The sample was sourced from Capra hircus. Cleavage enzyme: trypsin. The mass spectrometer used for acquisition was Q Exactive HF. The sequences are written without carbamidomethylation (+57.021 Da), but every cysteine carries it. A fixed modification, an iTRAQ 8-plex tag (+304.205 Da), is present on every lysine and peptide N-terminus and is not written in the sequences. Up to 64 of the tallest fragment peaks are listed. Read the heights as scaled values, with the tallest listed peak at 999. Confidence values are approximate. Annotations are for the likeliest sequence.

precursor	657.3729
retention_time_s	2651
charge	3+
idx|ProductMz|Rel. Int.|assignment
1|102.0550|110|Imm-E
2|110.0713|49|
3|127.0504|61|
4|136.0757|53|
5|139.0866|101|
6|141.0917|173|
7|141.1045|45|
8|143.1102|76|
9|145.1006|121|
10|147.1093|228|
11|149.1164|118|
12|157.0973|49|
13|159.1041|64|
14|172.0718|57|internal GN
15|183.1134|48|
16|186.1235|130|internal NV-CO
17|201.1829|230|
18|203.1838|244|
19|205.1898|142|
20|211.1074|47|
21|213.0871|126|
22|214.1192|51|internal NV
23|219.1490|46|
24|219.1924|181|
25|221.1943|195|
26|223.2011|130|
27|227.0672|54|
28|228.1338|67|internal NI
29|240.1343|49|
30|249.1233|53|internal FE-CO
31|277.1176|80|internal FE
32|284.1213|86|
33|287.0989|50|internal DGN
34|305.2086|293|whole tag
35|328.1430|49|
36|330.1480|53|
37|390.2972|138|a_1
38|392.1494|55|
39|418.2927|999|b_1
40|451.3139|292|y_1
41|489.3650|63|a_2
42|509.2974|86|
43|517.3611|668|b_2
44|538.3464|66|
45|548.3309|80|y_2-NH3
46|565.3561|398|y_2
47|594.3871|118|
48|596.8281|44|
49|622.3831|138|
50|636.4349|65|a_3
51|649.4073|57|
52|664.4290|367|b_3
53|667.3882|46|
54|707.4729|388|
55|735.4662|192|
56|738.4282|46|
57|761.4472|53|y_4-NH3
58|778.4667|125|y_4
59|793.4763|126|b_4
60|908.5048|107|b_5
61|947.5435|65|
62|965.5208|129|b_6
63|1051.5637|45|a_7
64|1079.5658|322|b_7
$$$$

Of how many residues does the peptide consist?
12 residues long.

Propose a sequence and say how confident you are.
IVFEDGNINVNK
Match probability: 0.99
Competing matches: none

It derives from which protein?
Amidohydrolase-related domain-containing protein (A0A8C2NKP9), residues 566 to 577; it is shared, with other genes numbering 6.

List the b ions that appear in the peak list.
b1, b2, b3, b4, b5, b6 and b7.

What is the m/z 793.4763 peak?
m/z: 793.4763 | Ion: b_4 | Description: the first 4 residues (IVFE), charge 1+